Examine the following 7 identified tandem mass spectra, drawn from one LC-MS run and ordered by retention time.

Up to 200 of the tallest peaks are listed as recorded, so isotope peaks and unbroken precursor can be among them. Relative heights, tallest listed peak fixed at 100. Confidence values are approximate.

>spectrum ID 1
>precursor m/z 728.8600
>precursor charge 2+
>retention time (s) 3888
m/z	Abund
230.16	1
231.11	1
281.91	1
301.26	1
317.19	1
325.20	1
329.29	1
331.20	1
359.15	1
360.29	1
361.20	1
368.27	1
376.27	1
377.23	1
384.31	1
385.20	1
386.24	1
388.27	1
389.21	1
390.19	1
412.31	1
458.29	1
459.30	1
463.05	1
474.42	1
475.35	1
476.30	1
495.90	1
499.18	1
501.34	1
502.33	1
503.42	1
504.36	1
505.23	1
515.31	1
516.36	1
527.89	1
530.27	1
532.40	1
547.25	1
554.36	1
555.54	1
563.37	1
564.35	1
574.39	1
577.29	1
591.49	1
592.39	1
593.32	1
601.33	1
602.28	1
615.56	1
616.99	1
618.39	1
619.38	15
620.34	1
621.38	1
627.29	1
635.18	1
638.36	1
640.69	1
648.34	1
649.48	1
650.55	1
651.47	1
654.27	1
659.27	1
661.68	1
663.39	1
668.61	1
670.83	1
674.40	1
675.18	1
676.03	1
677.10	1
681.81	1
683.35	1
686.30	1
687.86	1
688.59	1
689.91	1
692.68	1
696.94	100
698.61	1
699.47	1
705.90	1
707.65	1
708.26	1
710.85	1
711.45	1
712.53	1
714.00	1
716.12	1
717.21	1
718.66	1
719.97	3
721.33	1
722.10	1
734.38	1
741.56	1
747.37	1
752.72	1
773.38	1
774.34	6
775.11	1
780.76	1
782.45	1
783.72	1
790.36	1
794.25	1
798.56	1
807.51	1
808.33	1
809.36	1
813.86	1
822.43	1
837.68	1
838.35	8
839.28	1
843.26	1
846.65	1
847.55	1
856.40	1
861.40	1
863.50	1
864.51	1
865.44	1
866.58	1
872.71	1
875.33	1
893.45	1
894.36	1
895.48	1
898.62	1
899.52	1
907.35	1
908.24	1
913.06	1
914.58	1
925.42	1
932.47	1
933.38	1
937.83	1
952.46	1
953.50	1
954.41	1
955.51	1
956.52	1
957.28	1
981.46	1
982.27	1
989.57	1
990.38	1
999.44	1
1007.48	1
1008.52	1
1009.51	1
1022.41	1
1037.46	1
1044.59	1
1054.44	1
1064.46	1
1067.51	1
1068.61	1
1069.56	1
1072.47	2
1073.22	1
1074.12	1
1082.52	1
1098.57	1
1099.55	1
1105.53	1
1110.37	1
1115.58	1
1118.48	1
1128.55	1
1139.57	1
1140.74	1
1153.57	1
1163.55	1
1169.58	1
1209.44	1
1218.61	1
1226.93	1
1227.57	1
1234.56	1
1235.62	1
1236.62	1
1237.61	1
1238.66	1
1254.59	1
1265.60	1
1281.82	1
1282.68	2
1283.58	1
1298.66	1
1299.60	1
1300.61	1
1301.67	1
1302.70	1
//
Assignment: [TMT6plex]-VM[Oxidation]SC[Carbamidomethyl]DSFPIR, high, 90%
Formula: C59[13C]4H102N15[15N]O19S2
Intensity explained: 16%
Peak assignments: y5 619.38 | b5 838.35 | precursor-H2O^2 719.97 | b7 1072.47 | y5 13C 620.34 | b5 13C 839.28

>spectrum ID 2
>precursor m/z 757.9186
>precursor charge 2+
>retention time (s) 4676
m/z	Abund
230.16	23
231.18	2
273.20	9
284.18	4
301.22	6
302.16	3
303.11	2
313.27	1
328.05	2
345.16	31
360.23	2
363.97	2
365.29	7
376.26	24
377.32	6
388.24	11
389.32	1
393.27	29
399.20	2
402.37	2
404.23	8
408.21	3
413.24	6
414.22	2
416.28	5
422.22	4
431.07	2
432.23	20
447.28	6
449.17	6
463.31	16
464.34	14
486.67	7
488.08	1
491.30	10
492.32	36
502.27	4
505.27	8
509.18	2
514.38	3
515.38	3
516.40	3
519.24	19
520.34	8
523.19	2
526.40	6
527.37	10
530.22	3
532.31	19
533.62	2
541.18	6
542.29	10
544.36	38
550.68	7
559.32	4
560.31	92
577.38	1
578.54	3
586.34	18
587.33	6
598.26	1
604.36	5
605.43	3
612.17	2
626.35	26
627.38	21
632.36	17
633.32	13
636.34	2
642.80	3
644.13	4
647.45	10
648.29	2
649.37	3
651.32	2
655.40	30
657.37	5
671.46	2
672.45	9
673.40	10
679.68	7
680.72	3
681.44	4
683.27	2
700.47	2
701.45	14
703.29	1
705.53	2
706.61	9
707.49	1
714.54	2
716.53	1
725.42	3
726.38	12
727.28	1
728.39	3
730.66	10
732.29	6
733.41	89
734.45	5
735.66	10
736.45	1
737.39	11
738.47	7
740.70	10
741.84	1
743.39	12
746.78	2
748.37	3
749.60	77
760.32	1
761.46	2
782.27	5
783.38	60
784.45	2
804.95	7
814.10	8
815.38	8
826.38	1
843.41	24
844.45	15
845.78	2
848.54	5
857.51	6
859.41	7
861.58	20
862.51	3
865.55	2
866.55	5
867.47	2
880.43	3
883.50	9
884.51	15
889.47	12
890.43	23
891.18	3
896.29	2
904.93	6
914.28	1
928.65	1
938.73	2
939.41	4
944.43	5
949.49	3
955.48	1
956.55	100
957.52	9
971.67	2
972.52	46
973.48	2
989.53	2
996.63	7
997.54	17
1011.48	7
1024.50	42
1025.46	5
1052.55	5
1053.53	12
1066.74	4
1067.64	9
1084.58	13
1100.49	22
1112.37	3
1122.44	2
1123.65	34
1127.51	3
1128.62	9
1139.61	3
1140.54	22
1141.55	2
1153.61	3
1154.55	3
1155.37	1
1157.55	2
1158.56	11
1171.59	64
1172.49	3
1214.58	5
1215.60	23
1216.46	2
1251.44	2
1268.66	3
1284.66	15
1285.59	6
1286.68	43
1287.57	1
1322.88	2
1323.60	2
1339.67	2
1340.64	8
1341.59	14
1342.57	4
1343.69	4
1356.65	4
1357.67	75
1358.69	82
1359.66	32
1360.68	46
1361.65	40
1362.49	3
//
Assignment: [TMT6plex]-ASMLQEYSK[TMT6plex], high, 90%
Formula: C61[13C]8H113N13[15N]2O20S
Intensity explained: 10%
Peak assignments: y3 626.35 | y1 376.26 | b3 519.24 | b4 632.36 | y2 463.31 | b6 889.47 | b5-NH3 743.39 | y4-H2O 737.39 | b2 388.24 | a3 491.30 | y5 883.50 | a1 273.20 | b3 13C 520.34 | y6 996.63 | b1 301.22 | y1 13C 377.32 | y8 1214.58 | b7 1052.55 | b8 1139.61 | y7 1127.51 | y5-H2O 865.55 | b2 13C 389.32

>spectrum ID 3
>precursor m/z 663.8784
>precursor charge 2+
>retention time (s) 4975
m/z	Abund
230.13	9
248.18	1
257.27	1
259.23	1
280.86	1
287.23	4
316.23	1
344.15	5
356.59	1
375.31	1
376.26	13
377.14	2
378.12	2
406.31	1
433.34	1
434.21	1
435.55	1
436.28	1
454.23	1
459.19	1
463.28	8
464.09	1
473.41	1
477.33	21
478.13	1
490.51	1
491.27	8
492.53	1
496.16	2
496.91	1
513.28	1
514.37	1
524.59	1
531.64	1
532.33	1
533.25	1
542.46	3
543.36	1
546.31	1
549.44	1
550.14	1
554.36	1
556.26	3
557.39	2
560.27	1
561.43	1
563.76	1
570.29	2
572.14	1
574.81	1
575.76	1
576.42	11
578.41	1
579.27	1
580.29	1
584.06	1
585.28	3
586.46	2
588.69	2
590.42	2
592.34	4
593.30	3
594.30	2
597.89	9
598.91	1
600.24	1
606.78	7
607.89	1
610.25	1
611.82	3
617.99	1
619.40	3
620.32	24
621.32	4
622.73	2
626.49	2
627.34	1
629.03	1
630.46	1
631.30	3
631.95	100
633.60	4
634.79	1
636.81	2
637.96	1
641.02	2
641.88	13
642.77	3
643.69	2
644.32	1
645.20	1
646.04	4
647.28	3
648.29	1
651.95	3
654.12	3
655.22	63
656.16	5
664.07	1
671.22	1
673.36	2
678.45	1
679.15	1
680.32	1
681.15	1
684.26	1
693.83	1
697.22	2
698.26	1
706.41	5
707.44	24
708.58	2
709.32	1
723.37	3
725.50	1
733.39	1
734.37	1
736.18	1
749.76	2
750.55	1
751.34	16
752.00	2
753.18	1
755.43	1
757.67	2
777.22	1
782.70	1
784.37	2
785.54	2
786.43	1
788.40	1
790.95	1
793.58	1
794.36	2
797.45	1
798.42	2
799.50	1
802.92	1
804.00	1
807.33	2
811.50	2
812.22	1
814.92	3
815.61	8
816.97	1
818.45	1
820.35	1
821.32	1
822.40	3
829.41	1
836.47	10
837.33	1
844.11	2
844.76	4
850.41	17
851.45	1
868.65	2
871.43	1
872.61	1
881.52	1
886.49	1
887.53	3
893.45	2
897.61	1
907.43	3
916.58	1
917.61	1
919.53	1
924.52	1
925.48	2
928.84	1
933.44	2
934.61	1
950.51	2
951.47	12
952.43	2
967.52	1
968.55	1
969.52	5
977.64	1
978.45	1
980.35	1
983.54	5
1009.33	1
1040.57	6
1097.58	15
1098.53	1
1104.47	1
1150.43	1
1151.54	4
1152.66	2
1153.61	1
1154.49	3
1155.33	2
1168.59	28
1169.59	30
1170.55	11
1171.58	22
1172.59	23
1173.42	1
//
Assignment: [TMT6plex]-GGFEMVTK[TMT6plex], very high, 99%
Formula: C54[13C]8H101N11[15N]2O16S
Intensity explained: 35%
Peak assignments: precursor-H2O^2 655.22 | b4 620.32 | y4 707.44 | y2 477.33 | b6 850.41 | b5 751.34 | y1 376.26 | b7 951.47 | y3 576.42 | y5 836.47 | b3 491.27 | a3 463.28 | y7 1040.57 | y6 983.54 | b2 344.15 | a4 592.34 | b1 287.23 | b4 13C 621.32 | a5 723.37 | a6 822.40 | y1 13C 377.14 | y4 13C 708.58 | b7 13C 952.43 | b6 13C 851.45 | y5 13C 837.33 | y2 13C 478.13

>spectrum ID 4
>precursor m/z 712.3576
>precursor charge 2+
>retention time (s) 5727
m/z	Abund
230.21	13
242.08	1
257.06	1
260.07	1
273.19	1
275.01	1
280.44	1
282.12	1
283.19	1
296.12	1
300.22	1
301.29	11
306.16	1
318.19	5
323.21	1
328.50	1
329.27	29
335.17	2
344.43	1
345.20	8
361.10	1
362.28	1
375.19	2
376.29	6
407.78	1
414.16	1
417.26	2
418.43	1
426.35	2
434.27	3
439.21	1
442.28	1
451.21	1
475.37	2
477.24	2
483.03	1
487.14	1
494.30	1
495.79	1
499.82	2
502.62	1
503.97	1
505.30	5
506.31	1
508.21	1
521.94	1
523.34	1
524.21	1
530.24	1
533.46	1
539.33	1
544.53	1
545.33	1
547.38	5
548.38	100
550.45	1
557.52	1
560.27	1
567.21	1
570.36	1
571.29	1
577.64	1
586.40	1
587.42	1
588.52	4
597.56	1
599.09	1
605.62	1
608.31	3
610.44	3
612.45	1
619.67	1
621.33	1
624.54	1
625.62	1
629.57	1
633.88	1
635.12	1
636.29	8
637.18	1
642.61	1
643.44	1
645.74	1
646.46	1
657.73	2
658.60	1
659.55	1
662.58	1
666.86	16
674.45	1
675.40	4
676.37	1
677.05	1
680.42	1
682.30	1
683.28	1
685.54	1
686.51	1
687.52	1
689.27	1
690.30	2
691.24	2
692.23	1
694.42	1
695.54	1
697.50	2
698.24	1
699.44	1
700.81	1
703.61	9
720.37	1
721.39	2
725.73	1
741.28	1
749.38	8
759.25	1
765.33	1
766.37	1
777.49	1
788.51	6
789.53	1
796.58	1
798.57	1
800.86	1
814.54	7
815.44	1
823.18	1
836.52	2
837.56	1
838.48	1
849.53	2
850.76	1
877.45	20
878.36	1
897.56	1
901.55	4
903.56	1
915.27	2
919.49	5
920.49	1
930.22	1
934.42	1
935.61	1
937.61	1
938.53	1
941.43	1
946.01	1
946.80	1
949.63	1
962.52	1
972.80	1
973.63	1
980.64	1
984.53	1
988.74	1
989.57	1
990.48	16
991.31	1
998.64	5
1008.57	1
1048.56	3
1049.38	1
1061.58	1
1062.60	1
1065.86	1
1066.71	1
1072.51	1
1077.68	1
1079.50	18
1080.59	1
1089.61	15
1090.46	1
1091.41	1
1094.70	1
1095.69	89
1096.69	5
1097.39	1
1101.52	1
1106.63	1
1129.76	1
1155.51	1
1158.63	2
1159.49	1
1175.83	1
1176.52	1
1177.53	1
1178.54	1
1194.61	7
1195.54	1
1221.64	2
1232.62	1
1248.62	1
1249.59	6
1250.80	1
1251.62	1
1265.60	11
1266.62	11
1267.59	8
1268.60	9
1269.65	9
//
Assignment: [TMT6plex]-DC[Carbamidomethyl]MLQIVC[Carbamidomethyl]R, very high, 99%
Formula: C55[13C]4H103N16[15N]O17S3
Intensity explained: 26%
Peak assignments: b5 877.45 | y8 1079.50 | b6 990.48 | b7 1089.61 | precursor-H2O^2 703.61 | b4 749.38 | b3 636.29 | b1 345.20 | y6 788.51 | b8 1249.59 | y7 919.49 | b2 505.30 | y2-NH3 318.19 | y4 547.38 | y5 675.40 | y7-H2O 901.55 | y3 434.27 | a3 608.31 | a2 477.24 | b5 13C 878.36 | y8 13C 1080.59 | b6 13C 991.31 | b7 13C 1090.46 | y5 13C 676.37 | b3 13C 637.18 | y7 13C 920.49 | y6 13C 789.53 | b2 13C 506.31

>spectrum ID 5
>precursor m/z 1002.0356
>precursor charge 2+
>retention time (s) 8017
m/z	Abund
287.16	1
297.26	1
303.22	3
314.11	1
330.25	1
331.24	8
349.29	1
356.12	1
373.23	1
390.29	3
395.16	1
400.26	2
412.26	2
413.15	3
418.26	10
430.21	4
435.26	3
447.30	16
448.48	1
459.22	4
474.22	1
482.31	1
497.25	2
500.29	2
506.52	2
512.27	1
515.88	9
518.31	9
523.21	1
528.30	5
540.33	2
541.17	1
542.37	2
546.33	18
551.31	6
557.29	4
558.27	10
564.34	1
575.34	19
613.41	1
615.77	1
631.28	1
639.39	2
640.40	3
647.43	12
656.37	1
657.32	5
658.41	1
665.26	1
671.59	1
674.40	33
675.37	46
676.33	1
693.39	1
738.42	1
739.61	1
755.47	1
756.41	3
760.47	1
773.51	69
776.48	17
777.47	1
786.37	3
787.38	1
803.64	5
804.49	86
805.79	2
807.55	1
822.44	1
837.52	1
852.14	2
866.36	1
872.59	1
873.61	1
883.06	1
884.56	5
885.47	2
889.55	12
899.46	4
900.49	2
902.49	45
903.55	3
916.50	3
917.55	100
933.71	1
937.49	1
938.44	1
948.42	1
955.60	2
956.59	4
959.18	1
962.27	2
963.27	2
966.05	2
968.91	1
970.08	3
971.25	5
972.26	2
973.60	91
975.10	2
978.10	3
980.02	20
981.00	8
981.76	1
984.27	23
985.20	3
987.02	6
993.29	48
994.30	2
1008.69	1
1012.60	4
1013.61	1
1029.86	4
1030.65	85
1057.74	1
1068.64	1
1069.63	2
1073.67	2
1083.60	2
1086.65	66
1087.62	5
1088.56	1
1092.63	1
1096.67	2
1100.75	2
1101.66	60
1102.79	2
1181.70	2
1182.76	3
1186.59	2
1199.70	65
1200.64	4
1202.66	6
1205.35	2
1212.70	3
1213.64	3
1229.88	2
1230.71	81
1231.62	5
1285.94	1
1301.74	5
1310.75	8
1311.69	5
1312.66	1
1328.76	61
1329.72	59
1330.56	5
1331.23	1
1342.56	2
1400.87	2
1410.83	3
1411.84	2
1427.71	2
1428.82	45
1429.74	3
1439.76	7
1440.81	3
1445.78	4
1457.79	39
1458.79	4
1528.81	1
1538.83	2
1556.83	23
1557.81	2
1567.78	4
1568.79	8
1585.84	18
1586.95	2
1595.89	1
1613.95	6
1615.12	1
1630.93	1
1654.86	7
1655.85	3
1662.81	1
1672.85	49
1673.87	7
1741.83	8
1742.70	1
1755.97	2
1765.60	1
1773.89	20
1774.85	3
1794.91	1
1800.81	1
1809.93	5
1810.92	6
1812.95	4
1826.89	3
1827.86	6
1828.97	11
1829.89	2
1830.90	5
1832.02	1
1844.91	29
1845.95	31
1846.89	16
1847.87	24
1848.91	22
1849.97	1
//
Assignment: [TMT6plex]-TSQEELLAEVVQGQSR, very high, 99%
Formula: C81[13C]4H144N23[15N]O31
Intensity explained: 74%
Peak assignments: b6 917.55 | y9 973.60 | b5 804.49 | b7 1030.65 | b9 1230.71 | y7 773.51 | y10 1086.65 | y11 1199.70 | y12 1328.76 | b8 1101.66 | y15 1672.85 | precursor-H2O^2 993.29 | b4 675.37 | y8 902.49 | b11 1428.82 | y13 1457.79 | y6 674.40 | b12 1556.83 | y5 575.34 | y14 1585.84 | b3 546.33 | a5 776.48 | y4 447.30 | a4 647.43 | a6 889.55 | b15 1828.97 | y5-NH3 558.27 | b2 418.26 | a3 518.31 | b1 331.24 | y14-NH3 1568.79 | b14 1741.83 | y12-H2O 1310.75 | y15-H2O 1654.86 | y15 13C 1673.87 | y13-H2O 1439.76 | b13 1613.95 | a9 1202.66 | b9 13C 1231.62 | y10 13C 1087.62 | a10 1301.74 | b3-H2O 528.30 | y8-H2O 884.56 | y14-H2O 1567.78 | y5-H2O 557.29 | y11 13C 1200.64 | b6-H2O 899.46 | y4-NH3 430.21 | y9-NH3 956.59 | y13 13C 1458.79 | b7-H2O 1012.60 | b9-H2O 1212.70 | y7-NH3 756.41 | b5-H2O 786.37 | b11 13C 1429.74 | a1 303.22 | y8 13C 903.55 | b11-H2O 1410.83 | y11-NH3 1182.76 | y9-H2O 955.60 | b12 13C 1557.81 | y10-NH3 1069.63 | y14 13C 1586.95 | b15 13C 1829.89 | b8-H2O 1083.60 | b8 13C 1102.79 | b14 13C 1742.70 | b4 13C 676.33 | y4 13C 448.48 | b13 13C 1615.12

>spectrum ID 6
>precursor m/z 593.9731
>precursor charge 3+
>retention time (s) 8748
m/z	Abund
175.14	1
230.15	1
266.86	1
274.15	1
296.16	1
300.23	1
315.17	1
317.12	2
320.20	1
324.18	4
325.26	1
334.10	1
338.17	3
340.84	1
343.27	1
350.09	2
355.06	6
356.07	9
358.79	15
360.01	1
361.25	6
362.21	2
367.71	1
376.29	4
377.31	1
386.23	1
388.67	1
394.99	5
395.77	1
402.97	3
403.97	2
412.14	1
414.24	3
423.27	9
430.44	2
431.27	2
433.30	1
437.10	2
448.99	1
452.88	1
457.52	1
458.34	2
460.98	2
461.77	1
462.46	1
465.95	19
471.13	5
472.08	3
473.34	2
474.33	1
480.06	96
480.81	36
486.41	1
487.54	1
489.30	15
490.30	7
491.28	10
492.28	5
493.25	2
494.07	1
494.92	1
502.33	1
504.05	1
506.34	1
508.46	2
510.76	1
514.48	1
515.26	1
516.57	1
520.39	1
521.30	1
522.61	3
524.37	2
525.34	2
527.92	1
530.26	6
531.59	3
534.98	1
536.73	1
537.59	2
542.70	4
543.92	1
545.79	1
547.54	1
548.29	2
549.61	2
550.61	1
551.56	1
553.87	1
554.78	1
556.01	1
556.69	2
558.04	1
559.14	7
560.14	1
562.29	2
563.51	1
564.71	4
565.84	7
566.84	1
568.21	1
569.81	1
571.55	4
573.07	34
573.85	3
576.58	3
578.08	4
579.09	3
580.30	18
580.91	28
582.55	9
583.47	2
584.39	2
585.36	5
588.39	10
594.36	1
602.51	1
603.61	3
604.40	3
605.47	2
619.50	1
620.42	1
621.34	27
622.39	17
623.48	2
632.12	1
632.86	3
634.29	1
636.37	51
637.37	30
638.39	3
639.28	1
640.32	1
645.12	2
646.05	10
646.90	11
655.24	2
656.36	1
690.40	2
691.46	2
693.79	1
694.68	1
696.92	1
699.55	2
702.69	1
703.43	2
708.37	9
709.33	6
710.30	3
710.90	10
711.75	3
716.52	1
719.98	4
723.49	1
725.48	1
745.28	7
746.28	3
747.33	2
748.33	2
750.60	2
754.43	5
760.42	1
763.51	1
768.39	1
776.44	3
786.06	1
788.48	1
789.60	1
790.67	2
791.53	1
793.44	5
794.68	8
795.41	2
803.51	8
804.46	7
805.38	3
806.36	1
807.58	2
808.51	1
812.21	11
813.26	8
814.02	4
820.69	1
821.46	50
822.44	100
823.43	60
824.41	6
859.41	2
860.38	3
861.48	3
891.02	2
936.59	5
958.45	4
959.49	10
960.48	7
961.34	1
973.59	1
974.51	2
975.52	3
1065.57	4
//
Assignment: [TMT6plex]-EFDSLHWFQSVR, very high, 99%
Formula: C80[13C]4H119N20[15N]O22
Intensity explained: 47%
Peak assignments: y6 822.44 | b6^2 or y7^2 480.06 | y6 13C 823.43 | y5 636.37 | b5 821.46 | b7^2 573.07 | b3 621.34 | y9^2 580.30 | y4 489.30 | y7 959.49 | precursor-H2O^3 588.39 | b4 708.37 | b11-H2O^2 794.68 | b11^2 or b5-H2O 803.51 | y7 13C 960.48 | y3 361.25 | b6 958.45 | b4-H2O 690.40 | y3 13C 362.21

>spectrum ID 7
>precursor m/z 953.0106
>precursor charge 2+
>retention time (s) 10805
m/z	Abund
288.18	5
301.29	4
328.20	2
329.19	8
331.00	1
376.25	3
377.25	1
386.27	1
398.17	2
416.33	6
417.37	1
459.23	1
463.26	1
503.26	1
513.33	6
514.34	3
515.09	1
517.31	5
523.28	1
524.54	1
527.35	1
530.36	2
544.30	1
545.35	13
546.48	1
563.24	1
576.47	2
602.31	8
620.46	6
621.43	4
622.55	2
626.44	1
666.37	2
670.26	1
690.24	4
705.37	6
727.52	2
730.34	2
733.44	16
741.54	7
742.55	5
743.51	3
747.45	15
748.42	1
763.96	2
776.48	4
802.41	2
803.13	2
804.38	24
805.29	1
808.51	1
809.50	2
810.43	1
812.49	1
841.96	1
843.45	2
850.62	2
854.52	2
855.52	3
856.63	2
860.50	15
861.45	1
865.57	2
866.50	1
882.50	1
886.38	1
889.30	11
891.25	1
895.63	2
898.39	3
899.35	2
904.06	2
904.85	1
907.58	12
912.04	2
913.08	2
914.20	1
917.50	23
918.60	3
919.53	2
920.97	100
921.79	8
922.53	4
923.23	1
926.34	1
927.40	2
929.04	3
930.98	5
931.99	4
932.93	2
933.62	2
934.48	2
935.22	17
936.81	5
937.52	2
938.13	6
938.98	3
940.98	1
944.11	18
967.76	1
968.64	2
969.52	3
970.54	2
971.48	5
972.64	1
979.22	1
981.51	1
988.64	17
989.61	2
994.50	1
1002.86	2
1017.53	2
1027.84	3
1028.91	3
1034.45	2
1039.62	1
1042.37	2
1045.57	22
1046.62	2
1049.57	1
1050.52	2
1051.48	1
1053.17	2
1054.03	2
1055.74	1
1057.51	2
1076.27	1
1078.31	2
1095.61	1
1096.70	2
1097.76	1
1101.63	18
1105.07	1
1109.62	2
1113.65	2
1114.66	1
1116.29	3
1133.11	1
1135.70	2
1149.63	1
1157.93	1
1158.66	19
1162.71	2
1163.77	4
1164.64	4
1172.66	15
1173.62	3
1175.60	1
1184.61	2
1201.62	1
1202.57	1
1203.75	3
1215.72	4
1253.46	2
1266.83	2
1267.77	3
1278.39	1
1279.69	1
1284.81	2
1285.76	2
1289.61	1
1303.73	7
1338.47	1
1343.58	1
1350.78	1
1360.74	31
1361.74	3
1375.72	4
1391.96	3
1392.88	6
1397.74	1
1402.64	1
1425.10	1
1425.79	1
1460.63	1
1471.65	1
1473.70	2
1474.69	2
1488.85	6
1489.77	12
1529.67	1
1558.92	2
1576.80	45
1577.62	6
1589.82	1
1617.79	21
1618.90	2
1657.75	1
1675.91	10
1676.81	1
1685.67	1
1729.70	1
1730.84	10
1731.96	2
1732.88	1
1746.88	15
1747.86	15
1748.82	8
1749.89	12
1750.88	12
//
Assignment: [TMT6plex]-VSEGMALQLGC[Carbamidomethyl]LELR, very high, 99%
Formula: C78[13C]4H142N21[15N]O25S2
Intensity explained: 48%
Peak assignments: y14 1576.80 | y12 1360.74 | b6 804.38 | b7 917.50 | b8 1045.57 | b13 1617.79 | b9 1158.66 | y9 1101.63 | precursor-H2O^2 944.11 | y8 988.64 | b5 733.44 | y6 747.45 | y10 1172.66 | y7 860.50 | b3 545.35 | y13 1489.77 | b14 1730.84 | b1 329.19 | b4 602.31 | y11 1303.73 | b12 1488.85 | y4-NH3 513.33 | y14 13C 1577.62 | a5 705.37 | b2 416.33 | a3 517.31 | y8-NH3 971.48 | y2 288.18 | b10 1215.72 | y5 690.24 | a1 301.29 | a6 776.48 | b11 1375.72 | y12 13C 1361.74 | b7 13C 918.60 | y10 13C 1173.62 | y4-NH3 13C 514.34 | y6-NH3 730.34 | y7-NH3 843.45 | b8 13C 1046.62 | b13 13C 1618.90 | y8 13C 989.61 | b14 13C 1731.96 | y6 13C 748.42 | b2 13C 417.37 | y8-NH3 13C 972.64 | b6 13C 805.29 | b3 13C 546.48 | y7 13C 861.45

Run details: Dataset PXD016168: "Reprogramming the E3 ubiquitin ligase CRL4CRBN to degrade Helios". The sample was sourced from Homo sapiens. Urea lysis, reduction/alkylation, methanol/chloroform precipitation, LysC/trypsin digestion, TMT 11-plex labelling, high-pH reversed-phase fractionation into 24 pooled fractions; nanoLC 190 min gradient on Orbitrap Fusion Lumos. Experimental condition: run type: fraction series; strain: Jurkat; material: cells; health: T-cell acute lymphoblastic leukemia cell line; time: 4 hours; tmt channels: vehicle (DMSO) x3, ALV1 1 µM, ALV2 1 µM; fraction: 7. The enzyme used for digestion was trypsin. Acquisition details: instrument Orbitrap Fusion Lumos, fragmentation CID. Fragment m/z values are accurate only to about 0.5.